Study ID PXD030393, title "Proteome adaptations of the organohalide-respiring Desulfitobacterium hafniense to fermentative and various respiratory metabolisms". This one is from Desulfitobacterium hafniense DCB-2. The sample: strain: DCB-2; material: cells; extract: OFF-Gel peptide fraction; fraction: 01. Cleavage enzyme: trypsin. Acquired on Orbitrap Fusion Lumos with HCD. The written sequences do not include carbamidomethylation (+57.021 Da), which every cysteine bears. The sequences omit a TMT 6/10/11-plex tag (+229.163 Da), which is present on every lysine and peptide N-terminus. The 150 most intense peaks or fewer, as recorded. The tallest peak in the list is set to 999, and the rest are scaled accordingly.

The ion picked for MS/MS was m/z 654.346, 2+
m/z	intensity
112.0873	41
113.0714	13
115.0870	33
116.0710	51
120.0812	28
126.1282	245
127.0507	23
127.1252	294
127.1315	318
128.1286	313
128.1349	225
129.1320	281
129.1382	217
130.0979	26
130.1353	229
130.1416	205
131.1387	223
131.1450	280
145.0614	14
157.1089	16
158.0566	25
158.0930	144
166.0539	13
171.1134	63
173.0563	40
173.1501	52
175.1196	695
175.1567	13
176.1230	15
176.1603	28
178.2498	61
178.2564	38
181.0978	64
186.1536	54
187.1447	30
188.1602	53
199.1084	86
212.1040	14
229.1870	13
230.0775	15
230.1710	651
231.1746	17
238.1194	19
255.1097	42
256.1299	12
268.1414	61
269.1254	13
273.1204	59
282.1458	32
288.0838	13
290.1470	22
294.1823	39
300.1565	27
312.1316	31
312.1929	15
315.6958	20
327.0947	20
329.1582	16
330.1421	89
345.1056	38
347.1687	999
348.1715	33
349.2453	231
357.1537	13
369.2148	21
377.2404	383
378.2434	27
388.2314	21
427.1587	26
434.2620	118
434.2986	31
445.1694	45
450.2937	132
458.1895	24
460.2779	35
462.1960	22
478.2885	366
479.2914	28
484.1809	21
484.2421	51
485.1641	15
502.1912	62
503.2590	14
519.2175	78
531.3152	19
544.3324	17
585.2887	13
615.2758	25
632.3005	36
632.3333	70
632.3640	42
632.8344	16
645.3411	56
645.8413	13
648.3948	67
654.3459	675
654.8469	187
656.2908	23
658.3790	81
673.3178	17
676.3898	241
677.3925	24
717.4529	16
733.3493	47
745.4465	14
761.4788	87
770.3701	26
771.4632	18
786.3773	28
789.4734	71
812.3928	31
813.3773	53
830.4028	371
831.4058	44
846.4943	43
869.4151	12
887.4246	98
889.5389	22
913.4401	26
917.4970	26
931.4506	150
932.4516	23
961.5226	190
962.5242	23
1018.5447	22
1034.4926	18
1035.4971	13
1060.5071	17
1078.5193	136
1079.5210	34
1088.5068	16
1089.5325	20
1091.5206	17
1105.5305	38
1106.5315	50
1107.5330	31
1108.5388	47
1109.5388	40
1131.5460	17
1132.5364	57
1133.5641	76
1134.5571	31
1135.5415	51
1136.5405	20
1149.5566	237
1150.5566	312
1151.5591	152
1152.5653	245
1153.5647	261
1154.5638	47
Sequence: FTPTIGDGDR [0.99]
Modifications: only the fixed ones
Explained intensity: 75%
Cleavages seen: 9 of 9
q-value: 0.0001
Species: Desulfitobacterium hafniense
Precursor neutral mass: 1306.677 Da
Residues the ladder does not order: none
Peak annotations:
mz,ion
175.1196,y1
290.1470,y2
347.1687,y3
462.1960,y4
519.2175,y5
632.3005,y6
733.3493,y7
830.4028,y8
931.4506,y9
377.2404,b1
478.2885,b2
676.3898,b4
789.4734,b5
846.4943,b6
961.5226,b7
1018.5447,b8
1133.5641,b9
157.1089,y1-H2O
158.0930,y1-NH3
273.1204,y2-NH3
329.1582,y3-H2O
330.1421,y3-NH3
445.1694,y4-NH3
502.1912,y5-NH3
615.2758,y6-NH3
812.3928,y8-H2O
813.3773,y8-NH3
913.4401,y9-H2O
460.2779,b2-H2O
658.3790,b4-H2O
771.4632,b5-H2O
349.2453,a1
450.2937,a2
648.3948,a4
761.4788,a5
645.3411,precursor-H2O 2+
654.3459,precursor 2+
145.0614,int GD-CO
171.1134,int IG
173.0563,int GD
181.0978,int TP-H2O
199.1084,int TP
230.0775,int GDG
282.1458,int TPT-H2O
288.0838,int DGD
294.1823,int PTI-H2O
300.1565,int TPT
312.1929,int PTI
345.1056,int GDGD
369.2148,int PTIG
484.2421,int PTIGD
112.0873,imm(R-NH3)
120.0812,imm(F)
230.1710,whole tag
126.1282,reporter
127.1252,reporter
127.1315,reporter
128.1286,reporter
128.1349,reporter
129.1320,reporter
129.1382,reporter
130.1353,reporter
130.1416,reporter
131.1387,reporter
131.1450,reporter
176.1230,y1 13C
231.1746,whole tag 13C
348.1715,y3 13C
378.2434,b1 13C
479.2914,b2 13C
645.8413,precursor-H2O 2+ 13C
654.8469,precursor 2+ 13C
677.3925,b4 13C
831.4058,y8 13C
932.4516,y9 13C
962.5242,b7 13C